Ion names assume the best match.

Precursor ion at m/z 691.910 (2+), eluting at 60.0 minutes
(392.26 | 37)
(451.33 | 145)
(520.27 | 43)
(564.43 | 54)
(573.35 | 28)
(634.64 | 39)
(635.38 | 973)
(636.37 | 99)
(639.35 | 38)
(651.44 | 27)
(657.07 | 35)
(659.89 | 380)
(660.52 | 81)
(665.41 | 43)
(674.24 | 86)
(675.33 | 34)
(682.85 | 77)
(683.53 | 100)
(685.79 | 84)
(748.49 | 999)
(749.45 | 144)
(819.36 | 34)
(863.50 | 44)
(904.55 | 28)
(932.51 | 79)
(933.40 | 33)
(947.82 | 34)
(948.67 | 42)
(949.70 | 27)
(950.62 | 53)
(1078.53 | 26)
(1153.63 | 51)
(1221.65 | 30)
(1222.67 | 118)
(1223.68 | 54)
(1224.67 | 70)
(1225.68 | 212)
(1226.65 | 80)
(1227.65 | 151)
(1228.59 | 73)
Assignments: 748.49 (y4), 635.38 (b3), 451.33 (y1), 749.45 (y4 M+1), 636.37 (b3 M+1), 932.51 (b6), 564.43 (y2), 863.50 (y5), 520.27 (b2), 392.26 (b1), 819.36 (b5), 933.40 (b6 M+1), 904.55 (a6), 651.44 (y3)
What it could be:
  [+304.2071]-SQDPSLK[+304.2071], 0.99
PTMs: a TMTpro tag on the N-terminus and a TMTpro tag on K7 | Elemental formula: C48[13C]14H105N11[15N]4O19 | Calculated mass: 1381.8062 Da | Intensity explained: 57% | Bonds covered: 6 of 6 | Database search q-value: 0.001 | Taxon: Homo sapiens | Residues whose order the peaks leave open: none

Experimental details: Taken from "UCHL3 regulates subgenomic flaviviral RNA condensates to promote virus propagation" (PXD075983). Organism of origin: Homo sapiens. Experimental condition: strain: HEK293; material: streptavidin pulldown of cell lysate; extract: biotinylated proteins (BASU proximity labelling, streptavidin enrichment); mixed conditions: ZIKV sfRNA-BoxB or control RNA motif, Zika virus or mock infection. The protein sample was treated with trypsin for digestion. Acquisition details: instrument Q Exactive HF, fragmentation CID. Fragment tolerance: 0.5 m/z.